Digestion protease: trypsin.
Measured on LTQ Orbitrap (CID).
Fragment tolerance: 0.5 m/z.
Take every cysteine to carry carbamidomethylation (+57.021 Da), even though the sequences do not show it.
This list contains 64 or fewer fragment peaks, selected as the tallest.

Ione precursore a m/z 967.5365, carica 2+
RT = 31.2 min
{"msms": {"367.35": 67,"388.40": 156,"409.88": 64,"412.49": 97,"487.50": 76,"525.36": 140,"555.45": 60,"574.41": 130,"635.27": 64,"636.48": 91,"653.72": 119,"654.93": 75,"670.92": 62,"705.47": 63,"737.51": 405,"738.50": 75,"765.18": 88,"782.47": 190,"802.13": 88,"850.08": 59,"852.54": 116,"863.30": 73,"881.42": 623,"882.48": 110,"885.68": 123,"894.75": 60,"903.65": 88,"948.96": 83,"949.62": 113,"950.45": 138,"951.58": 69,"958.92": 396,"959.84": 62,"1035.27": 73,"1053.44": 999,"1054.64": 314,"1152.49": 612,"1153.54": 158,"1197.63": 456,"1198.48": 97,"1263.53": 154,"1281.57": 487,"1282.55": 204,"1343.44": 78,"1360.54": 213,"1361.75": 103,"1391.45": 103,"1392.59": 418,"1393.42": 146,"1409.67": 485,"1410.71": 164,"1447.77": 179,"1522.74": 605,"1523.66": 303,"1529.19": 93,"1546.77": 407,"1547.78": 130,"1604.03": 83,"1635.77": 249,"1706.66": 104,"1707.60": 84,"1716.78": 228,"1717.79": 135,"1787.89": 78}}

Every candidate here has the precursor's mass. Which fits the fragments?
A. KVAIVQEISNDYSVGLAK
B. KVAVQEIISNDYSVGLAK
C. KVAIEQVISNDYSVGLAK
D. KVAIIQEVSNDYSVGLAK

D fits best.

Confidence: 99%
Peak annotations: 388.40: y4, 574.41: y6, 737.51: y7, 852.54: y8, 1053.44: y10, 1152.49: y11, 1281.57: y12, 1409.67: y13, 705.47: y13++, 1522.74: y14, 1635.77: y15, 903.65: y17++, 525.36: b5, 782.47: b7, 881.42: b8, 1197.63: b11, 1360.54: b12, 1447.77: b13, 1546.77: b14, 1716.78: b16, 1263.53: y12-H2O, 1392.59: y13-NH3, 635.27: b6-H2O, 636.48: b6-NH3, 950.45: b9-H2O, 958.92: p-H2O++, 738.50: y7 isotope, 882.48: b8 isotope, 1054.64: y10 isotope, 1153.54: y11 isotope, 1198.48: b11 isotope, 1282.55: y12 isotope, 1393.42: y13-NH3 isotope, 1410.71: y13 isotope, 1523.66: y14 isotope, 1547.78: b14 isotope, 1717.79: b16 isotope